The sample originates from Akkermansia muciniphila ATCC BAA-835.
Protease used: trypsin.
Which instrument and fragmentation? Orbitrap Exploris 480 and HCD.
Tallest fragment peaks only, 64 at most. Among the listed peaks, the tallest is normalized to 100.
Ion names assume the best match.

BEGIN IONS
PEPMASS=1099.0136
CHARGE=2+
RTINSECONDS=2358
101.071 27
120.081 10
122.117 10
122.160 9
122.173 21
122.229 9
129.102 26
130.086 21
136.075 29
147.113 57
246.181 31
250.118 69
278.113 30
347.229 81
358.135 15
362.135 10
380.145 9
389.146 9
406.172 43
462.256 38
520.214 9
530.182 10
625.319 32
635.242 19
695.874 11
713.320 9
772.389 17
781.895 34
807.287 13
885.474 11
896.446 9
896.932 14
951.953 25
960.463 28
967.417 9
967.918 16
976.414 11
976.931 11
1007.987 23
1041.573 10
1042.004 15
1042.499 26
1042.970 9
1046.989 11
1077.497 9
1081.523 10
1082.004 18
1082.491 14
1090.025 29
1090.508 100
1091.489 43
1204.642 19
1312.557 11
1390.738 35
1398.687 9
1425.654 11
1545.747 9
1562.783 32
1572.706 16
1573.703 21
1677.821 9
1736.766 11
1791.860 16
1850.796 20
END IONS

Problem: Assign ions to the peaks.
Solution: 101.071 [Imm-Q] | 120.081 [Imm-F] | 129.102 [y1-H2O] | 130.086 [y1-NH3] | 136.075 [Imm-Y] | 147.113 [y1] | 246.181 [y2] | 250.118 [a2] | 278.113 [b2] | 347.229 [y3] | 358.135 [int. QND] | 362.135 [int. YDT-H2O] | 380.145 [int. YDT] | 389.146 [b3-NH3] | 406.172 [b3] | 462.256 [y4] | 520.214 [b4] | 625.319 [y5] | 635.242 [b5] | 695.874 [y11++] | 713.320 [b12++] | 772.389 [y6] | 781.895 [y13++] | 807.287 [b7] | 885.474 [y7] | 951.953 [y16-NH3++] | 960.463 [y16++] | 967.417 [b16-H2O++] | 967.918 [b16-NH3++] | 976.414 [b16++] | 1041.573 [y8] | 1090.508 [precursor-NH3++] | 1204.642 [y9] | 1312.557 [b11] | 1390.738 [y11] | 1425.654 [b12] | 1545.747 [y13-NH3] | 1562.783 [y13] | 1572.706 [b13] | 1573.703 [b13 isotope] | 1677.821 [y14] | 1791.860 [y15] | 1850.796 [b15]

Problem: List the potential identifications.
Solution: NYQNDGDSVYRLFYDTVK
Posterior probability: 99%
Close rivals: -

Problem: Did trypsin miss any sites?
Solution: 1 altogether: after R11.

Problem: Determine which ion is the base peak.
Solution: m/z 1090.508 is assigned as precursor-NH3++, that is, the whole peptide after loss of ammonia.

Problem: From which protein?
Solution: succinate dehydrogenase (Amuc_0985, B2UQS9), residues 93 to 110.